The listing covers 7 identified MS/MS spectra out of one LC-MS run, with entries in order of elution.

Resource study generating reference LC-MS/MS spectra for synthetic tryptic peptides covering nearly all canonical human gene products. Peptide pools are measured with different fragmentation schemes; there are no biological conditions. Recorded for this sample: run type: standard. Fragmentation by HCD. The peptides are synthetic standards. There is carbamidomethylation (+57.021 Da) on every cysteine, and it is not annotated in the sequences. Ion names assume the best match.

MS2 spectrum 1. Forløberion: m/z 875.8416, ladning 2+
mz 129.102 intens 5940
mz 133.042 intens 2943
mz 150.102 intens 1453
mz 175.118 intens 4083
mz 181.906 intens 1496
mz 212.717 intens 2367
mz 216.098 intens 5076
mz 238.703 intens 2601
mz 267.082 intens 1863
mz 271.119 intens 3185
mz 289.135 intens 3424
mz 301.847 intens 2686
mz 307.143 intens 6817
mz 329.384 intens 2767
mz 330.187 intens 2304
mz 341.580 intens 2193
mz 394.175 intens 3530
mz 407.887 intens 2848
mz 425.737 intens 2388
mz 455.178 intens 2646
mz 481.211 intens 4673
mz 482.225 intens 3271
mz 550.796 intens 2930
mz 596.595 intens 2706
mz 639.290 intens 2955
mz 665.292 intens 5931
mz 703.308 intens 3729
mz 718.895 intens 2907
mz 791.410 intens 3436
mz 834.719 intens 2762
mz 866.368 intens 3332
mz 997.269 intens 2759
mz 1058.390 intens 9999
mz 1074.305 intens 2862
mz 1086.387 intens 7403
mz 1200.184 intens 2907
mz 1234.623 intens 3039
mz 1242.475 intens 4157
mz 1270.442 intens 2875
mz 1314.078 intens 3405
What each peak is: [(307.143, "y2"), (394.175, "y3"), (481.211, "y4"), (665.292, "y6"), (866.368, "y9"), (1086.387, "b9"), (129.102, "y1-H2O"), (289.135, "y2-H2O"), (271.119, "b2-NH3"), (1058.390, "a9"), (133.042, "imm(C(cam))")]
Top candidate: MRCYNCGGSPSSSCK
Probability correct: 90%
Lower-ranked matches: n/a
Error: -0.3 ppm
Precursor neutral mass: 1749.669 Da
Order not shown by the fragments: M1-C6, G7-S9, P10-S11, C14-K15

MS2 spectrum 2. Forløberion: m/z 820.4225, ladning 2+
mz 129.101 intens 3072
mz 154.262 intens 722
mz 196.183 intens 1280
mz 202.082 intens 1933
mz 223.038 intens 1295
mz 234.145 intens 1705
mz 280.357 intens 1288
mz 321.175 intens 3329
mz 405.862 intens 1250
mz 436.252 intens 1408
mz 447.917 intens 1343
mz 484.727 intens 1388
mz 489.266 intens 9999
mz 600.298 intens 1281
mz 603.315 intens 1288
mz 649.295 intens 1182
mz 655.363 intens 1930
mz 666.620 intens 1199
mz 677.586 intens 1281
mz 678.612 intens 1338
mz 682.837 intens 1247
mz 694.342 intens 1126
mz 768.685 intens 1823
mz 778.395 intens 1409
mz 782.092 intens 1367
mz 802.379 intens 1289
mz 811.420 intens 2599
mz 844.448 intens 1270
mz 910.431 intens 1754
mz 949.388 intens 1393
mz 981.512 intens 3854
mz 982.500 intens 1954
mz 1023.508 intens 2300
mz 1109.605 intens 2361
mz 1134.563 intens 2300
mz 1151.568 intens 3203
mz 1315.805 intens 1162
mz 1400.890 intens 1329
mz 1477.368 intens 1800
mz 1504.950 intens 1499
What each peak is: [(234.145, "y2"), (321.175, "y3"), (489.266, "y5"), (844.448, "y8"), (981.512, "y9"), (1109.605, "y10"), (655.363, "y12^2"), (202.082, "b2"), (910.431, "b8"), (1023.508, "b9"), (1151.568, "b10"), (129.101, "y1-H2O"), (600.298, "y6-NH3"), (778.395, "b7-H2O"), (1134.563, "b10-NH3"), (811.420, "precursor-H2O^2")]
Top candidate: SNESIKHNIQPASSK
Probability correct: 99%
Lower-ranked matches: n/a
Error: -1.3 ppm
Precursor neutral mass: 1638.830 Da
Order not shown by the fragments: S1-N2, S4-I5, P11-A12, S14-K15

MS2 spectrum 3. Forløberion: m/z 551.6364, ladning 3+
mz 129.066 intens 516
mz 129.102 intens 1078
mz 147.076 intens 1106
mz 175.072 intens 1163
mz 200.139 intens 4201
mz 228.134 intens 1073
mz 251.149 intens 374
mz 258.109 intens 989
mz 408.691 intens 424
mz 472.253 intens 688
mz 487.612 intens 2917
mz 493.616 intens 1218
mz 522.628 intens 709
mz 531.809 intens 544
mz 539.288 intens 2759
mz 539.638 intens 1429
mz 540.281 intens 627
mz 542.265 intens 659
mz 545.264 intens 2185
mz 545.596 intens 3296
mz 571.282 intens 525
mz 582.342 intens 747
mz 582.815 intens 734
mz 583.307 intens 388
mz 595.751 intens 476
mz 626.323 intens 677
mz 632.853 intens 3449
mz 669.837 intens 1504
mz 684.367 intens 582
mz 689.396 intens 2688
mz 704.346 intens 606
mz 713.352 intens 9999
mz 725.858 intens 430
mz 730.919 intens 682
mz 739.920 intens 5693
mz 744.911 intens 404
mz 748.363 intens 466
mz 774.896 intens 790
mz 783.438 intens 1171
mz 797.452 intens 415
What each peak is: [(571.282, "y5"), (684.367, "y6"), (797.452, "y7"), (531.809, "y9^2"), (632.853, "y11^2"), (689.396, "y12^2"), (739.920, "y13^2"), (493.616, "y13^3"), (783.438, "y14^2"), (522.628, "y14^3"), (175.072, "b2"), (129.102, "y1-H2O"), (730.919, "y13-H2O^2"), (258.109, "b3-H2O"), (147.076, "a2")]
Top candidate: SSTLTTHKIIHTGEK
Probability correct: 99%
Lower-ranked matches: n/a
Error: -1.2 ppm
Precursor neutral mass: 1651.887 Da
Order not shown by the fragments: H7-K8, H11-K15

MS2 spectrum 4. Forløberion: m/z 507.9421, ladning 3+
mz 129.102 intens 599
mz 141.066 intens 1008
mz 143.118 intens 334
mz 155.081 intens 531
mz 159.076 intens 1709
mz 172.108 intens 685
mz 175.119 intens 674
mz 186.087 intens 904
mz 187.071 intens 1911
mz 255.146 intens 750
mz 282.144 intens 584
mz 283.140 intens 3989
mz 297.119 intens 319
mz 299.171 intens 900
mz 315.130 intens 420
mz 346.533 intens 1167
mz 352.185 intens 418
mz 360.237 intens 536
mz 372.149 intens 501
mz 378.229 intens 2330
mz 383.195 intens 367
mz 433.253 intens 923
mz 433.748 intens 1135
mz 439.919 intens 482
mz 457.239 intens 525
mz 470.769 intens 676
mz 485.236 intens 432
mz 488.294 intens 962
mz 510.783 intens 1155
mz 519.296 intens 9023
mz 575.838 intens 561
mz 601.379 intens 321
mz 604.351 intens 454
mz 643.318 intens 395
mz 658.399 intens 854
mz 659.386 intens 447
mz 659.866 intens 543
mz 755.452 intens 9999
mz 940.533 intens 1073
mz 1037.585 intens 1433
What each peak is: [(175.119, "y1"), (360.237, "y3"), (488.294, "y4"), (601.379, "y5"), (658.399, "y6"), (755.452, "y7"), (378.229, "y7^2"), (940.533, "y9"), (470.769, "y9^2"), (1037.585, "y10"), (519.296, "y10^2"), (575.838, "y11^2"), (604.351, "y12^2"), (187.071, "b2"), (315.130, "b3"), (372.149, "b4"), (485.236, "b5"), (172.108, "y3-NH3^2"), (433.748, "y8-NH3^2"), (510.783, "y10-NH3^2"), (659.866, "y13-NH3^2"), (297.119, "b3-H2O"), (159.076, "a2"), (457.239, "a5"), (155.081, "internal PG"), (186.087, "internal QG"), (283.140, "internal PGQ"), (299.171, "internal QGL")]
Top candidate: GEQGLPGQPGIQGKR
Probability correct: 99%
Lower-ranked matches: n/a
Error: -1.0 ppm
Precursor neutral mass: 1520.804 Da
Order not shown by the fragments: G1-E2, G7-Q8, G13-K14

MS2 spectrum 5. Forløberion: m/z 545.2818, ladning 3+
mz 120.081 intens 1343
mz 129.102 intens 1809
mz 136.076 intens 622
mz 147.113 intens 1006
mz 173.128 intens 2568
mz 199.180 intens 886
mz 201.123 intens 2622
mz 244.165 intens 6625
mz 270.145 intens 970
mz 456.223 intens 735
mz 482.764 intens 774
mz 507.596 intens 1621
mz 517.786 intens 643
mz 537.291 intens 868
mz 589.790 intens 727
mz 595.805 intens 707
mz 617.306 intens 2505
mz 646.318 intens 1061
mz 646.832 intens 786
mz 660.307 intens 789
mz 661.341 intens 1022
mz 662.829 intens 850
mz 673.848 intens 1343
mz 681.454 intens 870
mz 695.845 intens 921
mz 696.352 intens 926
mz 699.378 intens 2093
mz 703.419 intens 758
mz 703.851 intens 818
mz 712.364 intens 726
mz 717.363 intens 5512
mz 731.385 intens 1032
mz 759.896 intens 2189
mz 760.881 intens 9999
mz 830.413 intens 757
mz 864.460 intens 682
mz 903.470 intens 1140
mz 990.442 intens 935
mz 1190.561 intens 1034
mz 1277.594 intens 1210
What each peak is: [(147.113, "y1"), (244.165, "y2"), (699.378, "y6"), (903.470, "y8"), (537.291, "y10^2"), (617.306, "y11^2"), (673.848, "y12^2"), (717.363, "y13^2"), (760.881, "y14^2"), (201.123, "b2"), (695.845, "b13^2"), (129.102, "y1-H2O"), (270.145, "b3-H2O"), (173.128, "a2"), (456.223, "internal PSRD"), (120.081, "imm(F)"), (696.352, "b13^2+i")]
Top candidate: ISSLCGLGFPSRDPK
Probability correct: 99%
Lower-ranked matches: n/a
Error: -3.5 ppm
Precursor neutral mass: 1632.824 Da
Order not shown by the fragments: G6-L7, G8-F9, P10-D13

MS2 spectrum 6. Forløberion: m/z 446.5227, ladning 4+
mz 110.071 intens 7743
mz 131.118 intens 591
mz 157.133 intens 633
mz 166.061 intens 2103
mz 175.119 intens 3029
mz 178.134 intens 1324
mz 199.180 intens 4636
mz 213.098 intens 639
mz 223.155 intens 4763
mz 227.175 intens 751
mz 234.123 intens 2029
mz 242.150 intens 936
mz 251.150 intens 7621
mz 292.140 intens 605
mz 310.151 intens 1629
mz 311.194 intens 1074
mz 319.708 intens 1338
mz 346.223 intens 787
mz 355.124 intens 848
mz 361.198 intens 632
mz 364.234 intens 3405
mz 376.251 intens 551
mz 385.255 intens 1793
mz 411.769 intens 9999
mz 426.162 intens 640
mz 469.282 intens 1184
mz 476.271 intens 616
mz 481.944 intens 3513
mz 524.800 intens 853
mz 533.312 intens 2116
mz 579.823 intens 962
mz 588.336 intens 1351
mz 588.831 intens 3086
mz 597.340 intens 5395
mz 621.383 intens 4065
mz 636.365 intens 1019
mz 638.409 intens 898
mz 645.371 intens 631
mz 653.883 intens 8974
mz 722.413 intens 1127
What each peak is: [(175.119, "y1"), (385.255, "y3"), (638.409, "y5"), (319.708, "y5^2"), (376.251, "y6^2"), (411.769, "y7^2"), (469.282, "y8^2"), (533.312, "y9^2"), (597.340, "y10^2"), (653.883, "y11^2"), (722.413, "y12^2"), (481.944, "y12^3"), (227.175, "b2"), (621.383, "y5-NH3"), (311.194, "y5-NH3^2"), (524.800, "y9-NH3^2"), (588.336, "y10-H2O^2"), (588.831, "y10-NH3^2"), (645.371, "y11-NH3^2"), (199.180, "a2"), (223.155, "internal LH-CO"), (242.150, "internal LQ"), (251.150, "internal LH"), (364.234, "internal LLH"), (110.071, "imm(H)")]
Top candidate: LLLHLQQDALPRPLR
Probability correct: 99%
Lower-ranked matches: n/a
Error: -0.6 ppm
Precursor neutral mass: 1782.062 Da
Order not shown by the fragments: P11-R12, P13-L14

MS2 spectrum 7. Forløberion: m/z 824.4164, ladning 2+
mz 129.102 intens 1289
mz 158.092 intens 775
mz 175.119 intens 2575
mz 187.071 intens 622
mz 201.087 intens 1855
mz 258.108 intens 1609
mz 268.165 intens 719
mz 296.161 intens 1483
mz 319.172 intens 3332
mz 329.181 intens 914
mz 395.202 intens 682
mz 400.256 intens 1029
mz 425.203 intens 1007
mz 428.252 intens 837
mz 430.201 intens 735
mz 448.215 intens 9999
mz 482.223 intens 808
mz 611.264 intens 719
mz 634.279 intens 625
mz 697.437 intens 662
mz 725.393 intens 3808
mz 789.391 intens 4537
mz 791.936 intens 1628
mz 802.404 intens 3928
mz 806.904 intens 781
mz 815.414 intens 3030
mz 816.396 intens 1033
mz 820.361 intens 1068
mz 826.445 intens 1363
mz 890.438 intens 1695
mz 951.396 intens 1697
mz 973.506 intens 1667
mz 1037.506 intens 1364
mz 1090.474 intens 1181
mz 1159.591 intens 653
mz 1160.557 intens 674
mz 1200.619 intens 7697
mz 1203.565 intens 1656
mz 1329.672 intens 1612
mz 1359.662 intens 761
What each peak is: [(175.119, "y1"), (319.172, "y3"), (448.215, "y4"), (634.279, "y6"), (820.361, "y7"), (951.396, "y8"), (329.181, "b4"), (428.252, "b5"), (697.437, "b7"), (1200.619, "b11"), (1329.672, "b12"), (158.092, "y1-NH3"), (430.201, "y4-H2O"), (1090.474, "y9-NH3"), (1203.565, "y10-NH3"), (1359.662, "y12-NH3"), (400.256, "a5"), (815.414, "precursor-H2O^2"), (187.071, "internal AD")]
Top candidate: TGLGVIRMWADEGSR
Probability correct: 99%
Lower-ranked matches: n/a
Error: -1.0 ppm
Precursor neutral mass: 1646.818 Da
Order not shown by the fragments: T1-G4, I6-R7, A10-D11, G13-S14